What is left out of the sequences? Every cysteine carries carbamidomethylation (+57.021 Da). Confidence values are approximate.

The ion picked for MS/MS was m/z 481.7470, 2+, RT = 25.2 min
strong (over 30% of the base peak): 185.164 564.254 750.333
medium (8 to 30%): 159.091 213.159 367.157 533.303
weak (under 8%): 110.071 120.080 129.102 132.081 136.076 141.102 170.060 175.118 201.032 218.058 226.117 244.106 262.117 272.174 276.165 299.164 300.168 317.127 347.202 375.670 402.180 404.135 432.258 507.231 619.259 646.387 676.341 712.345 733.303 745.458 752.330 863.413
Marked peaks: 159.091 immonium W; 175.118 y1; 185.164 a2; 213.159 b2; 218.058 internal-GC; 244.106 internal-WG; 272.174 internal-IW-28; 276.165 y2; 300.168 internal-IW; 347.202 y3; 367.157 y6-17(2+); 375.670 y6(2+); 404.135 internal-WGC; 507.231 y4; 564.254 y5; 733.303 y6-17; 750.333 y6; 863.413 y7
Peptide call: VIWGCATR (prob. 0.99)
Theoretical neutral mass: 961.4804 Da; Error: -1.0 ppm; Intensity explained: 84%; Backbone bonds with an ion: 7 of 7; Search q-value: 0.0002; Taxon: Homo sapiens; Precursor neutral mass: 961.479 Da; Termini: one end was not made by the enzyme

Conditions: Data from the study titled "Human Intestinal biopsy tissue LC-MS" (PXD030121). The biological source of the sample is Homo sapiens. Recorded for this sample: material: colon biopsy tissue; clinical group: severe ulcerative colitis; treatment: none (no infliximab history). Proteins were digested with trypsin. Spectra from Orbitrap Exploris 480, fragmentation method HCD.